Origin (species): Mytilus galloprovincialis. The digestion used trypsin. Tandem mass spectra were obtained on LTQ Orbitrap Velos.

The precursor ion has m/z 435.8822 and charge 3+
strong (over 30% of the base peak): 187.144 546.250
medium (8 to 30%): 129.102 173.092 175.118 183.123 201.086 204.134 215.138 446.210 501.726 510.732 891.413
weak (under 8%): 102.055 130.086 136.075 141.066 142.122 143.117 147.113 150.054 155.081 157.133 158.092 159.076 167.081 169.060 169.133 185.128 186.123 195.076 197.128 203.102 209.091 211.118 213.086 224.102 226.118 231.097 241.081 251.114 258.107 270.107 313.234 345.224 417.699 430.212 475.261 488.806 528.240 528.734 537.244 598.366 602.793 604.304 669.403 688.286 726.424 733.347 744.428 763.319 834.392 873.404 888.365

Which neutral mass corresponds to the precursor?
1304.625 Da, where the mass equals 3 times (m/z − 1.00728).

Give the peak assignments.
immonium E 102.055, y1-H2O 129.102, y1-NH3 130.086, int(GT-H2O) 141.066, y1 147.113, int(LA-CO) 157.133, int(GT) 159.076, int(AE-CO) 173.092, int(LA) 185.128, y2-H2O 186.123, a2 187.144, b2-H2O 197.128, int(AE) 201.086, int(TE-CO) 203.102, y2 204.134, int(TE-H2O) 213.086, b2 215.138, int(TE) 231.097, int(AEG) 258.107, y7^2+ 417.699, y8^2+ 446.210, y4 475.261, y9-H2O^2+ 501.726, y9^2+ 510.732, y10-H2O^2+ 537.244, y10^2+ 546.250, y11^2+ 602.793, y5 604.304, y6 733.347, y7 834.392, y8-H2O 873.404, y8 891.413

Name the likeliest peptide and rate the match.
TLAEGTEERDGK, 99%

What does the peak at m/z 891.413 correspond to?
m/z 891.413 is due to y8, that is, the last 8 residues (GTEERDGK), charge 1+.

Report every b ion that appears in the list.
b2.

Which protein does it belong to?
Peptidyl-prolyl cis-trans isomerase (MGAL_10B022338, A0A8B6C6Z2), residues 61 to 72.

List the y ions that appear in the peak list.
y1, y2, y4, y5, y6, y7, y8, y9, y10 and y11.